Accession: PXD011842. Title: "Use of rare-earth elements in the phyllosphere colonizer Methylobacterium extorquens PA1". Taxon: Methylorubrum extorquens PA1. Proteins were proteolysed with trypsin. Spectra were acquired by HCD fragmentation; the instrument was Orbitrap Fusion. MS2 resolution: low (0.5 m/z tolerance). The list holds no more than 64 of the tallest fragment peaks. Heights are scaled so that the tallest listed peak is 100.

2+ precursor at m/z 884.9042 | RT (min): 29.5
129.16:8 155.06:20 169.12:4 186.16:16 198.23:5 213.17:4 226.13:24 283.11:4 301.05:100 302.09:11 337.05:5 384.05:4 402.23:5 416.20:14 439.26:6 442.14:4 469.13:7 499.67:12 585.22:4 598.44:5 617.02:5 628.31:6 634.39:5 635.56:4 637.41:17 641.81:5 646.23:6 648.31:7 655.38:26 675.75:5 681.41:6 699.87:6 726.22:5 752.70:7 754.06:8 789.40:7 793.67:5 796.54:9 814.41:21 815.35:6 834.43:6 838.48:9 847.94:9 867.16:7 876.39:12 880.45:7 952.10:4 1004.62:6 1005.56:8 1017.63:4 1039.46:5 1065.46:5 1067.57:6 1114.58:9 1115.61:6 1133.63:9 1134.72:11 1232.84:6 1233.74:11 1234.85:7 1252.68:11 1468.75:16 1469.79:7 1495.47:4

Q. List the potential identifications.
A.
1. TDGKPGVPAQGDETDPGAG, probability 0.99

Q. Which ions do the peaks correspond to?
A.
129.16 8 y2-H2O
155.06 20 none
169.12 4 none
186.16 16 y3-H2O
198.23 5 none
213.17 4 none
226.13 24 none
283.11 4 none
301.05 100 y4
302.09 11 none
337.05 5 none
384.05 4 none
402.23 5 b4
416.20 14 y5
439.26 6 none
442.14 4 none
469.13 7 none
499.67 12 none
585.22 4 none
598.44 5 none
617.02 5 none
628.31 6 y7-H2O
634.39 5 none
635.56 4 none
637.41 17 b7-H2O
641.81 5 none
646.23 6 y7
648.31 7 none
655.38 26 b7
675.75 5 none
681.41 6 none
699.87 6 none
726.22 5 none
752.70 7 none
754.06 8 none
789.40 7 none
793.67 5 none
796.54 9 none
814.41 21 none
815.35 6 none
834.43 6 y18^2
838.48 9 b18-H2O^2
847.94 9 none
867.16 7 none
876.39 12 none
880.45 7 none
952.10 4 none
1004.62 6 none
1005.56 8 none
1017.63 4 y11
1039.46 5 none
1065.46 5 none
1067.57 6 none
1114.58 9 y12
1115.61 6 y12 iso1
1133.63 9 none
1134.72 11 none
1232.84 6 none
1233.74 11 none
1234.85 7 none
1252.68 11 b13
1468.75 16 b15
1469.79 7 b15 iso1
1495.47 4 none

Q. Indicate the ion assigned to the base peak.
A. mz=301.05; ion=y4; description=the last 4 residues (PGAG), charge 1+